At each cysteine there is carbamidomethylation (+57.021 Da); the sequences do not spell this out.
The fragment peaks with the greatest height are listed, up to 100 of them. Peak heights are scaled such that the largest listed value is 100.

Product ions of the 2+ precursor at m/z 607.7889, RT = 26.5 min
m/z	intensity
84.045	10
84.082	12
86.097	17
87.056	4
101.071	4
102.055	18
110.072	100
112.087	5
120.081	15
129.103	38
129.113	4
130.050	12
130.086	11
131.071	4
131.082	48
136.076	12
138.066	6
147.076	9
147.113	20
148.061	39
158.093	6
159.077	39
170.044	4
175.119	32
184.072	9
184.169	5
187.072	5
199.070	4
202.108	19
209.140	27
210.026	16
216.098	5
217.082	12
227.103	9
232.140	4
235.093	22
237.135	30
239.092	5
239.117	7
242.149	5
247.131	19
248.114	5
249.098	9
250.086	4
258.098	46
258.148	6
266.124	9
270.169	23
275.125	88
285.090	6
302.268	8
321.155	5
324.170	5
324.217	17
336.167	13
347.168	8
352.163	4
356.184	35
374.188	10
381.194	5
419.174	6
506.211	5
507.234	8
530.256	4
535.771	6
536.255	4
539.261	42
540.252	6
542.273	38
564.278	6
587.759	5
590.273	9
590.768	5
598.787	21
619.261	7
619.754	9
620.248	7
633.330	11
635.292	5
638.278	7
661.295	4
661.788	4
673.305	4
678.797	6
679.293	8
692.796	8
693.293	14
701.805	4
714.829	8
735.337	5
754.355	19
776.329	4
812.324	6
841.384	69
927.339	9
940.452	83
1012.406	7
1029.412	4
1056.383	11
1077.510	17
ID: HHVSPDGFYR
P(correct): 0.99
Molecular formula: C55H75N17O15
Monoisotopic mass: 1213.5629 Da
Intensity explained: 46%
Backbone bonds with an ion: 6 of 9
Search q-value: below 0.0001
Ion assignments:
110.072 → imm(H)
112.087 → imm(R-17)
120.081 → imm(F)
129.113 → imm(R)
136.076 → imm(Y)
158.093 → y1-17
175.119 → y1
209.140 → int HV-28
237.135 → int HV
247.131 → a2
275.125 → b2
321.155 → y2-17
324.170 → int HVS
356.184 → b3-18
530.256 → y9-18^2+
539.261 → y9^2+
542.273 → y4
598.787 → prec-18^2+
673.305 → b6
754.355 → y6
841.384 → y7
940.452 → y8
1077.510 → y9

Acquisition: For digestion, trypsin was used. The mass spectrometer used was Q Exactive HF-X, with HCD as the fragmentation method.